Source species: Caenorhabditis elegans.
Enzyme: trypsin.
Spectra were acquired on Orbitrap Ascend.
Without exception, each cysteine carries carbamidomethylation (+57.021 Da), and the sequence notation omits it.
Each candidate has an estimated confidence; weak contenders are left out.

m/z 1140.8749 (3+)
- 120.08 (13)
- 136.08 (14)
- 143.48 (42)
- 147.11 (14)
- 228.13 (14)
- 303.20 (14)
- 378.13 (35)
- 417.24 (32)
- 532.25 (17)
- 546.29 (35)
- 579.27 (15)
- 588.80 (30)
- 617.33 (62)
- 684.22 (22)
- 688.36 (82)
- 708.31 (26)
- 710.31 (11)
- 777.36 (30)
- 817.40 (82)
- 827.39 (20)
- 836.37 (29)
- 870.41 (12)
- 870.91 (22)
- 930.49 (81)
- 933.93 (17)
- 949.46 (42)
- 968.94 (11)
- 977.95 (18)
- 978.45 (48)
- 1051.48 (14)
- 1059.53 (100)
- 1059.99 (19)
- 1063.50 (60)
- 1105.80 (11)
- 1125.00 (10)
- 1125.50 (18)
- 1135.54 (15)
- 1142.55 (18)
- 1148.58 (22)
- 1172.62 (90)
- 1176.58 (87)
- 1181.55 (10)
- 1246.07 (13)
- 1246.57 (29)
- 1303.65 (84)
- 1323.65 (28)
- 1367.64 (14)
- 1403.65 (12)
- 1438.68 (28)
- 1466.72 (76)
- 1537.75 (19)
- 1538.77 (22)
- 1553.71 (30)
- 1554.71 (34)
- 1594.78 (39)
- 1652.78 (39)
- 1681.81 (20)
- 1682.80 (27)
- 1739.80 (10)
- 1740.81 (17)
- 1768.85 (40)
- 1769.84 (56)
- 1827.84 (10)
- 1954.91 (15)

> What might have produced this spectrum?
RQYMEQLNIFDDVSSGAYMLELEAAENGVK (prob. 99%)

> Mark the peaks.
147.11 = y(1) | 303.20 = y(3) | 417.24 = y(4) | 546.29 = y(5) | 617.33 = y(6) | 688.36 = y(7) | 817.40 = y(8) | 930.49 = y(9) | 1059.53 = y(10) | 1172.62 = y(11) | 1303.65 = y(12) | 1466.72 = y(13) | 1537.75 = y(14) | 1594.78 = y(15) | 1681.81 = y(16) | 1768.85 = y(17) | 579.27 = b(4) | 708.31 = b(5) | 836.37 = b(6) | 949.46 = b(7) | 1063.50 = b(8) | 532.25 = b(8)^2+ | 1176.58 = b(9) | 588.80 = b(9)^2+ | 1323.65 = b(10) | 1438.68 = b(11) | 1553.71 = b(12) | 777.36 = b(12)^2+ | 1652.78 = b(13) | 1739.80 = b(14) | 870.41 = b(14)^2+ | 1954.91 = b(17) | 977.95 = b(17)^2+ | 1125.00 = b(19)^2+ | 1181.55 = b(20)^2+ | 1246.07 = b(21)^2+ | 968.94 = b(17)-H2O^2+ | 1148.58 = a(9) | 228.13 = int. LN | 378.13 = int. FDD | 120.08 = F immonium | 136.08 = Y immonium | 870.91 = b(14)^2+ M+1 | 1125.50 = b(19)^2+ M+1 | 1246.57 = b(21)^2+ M+1 | 1554.71 = b(12) M+1 | 1740.81 = b(14) M+1 | 1769.84 = y(17) M+1

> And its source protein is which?
Chromosome condensation protein dpy-27 (dpy-27, P48996), residues 34 to 63.

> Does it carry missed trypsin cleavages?
1, namely after R1.

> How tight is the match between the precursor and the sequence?
A theoretical m/z of 1140.8744 puts the error at +0.4 ppm.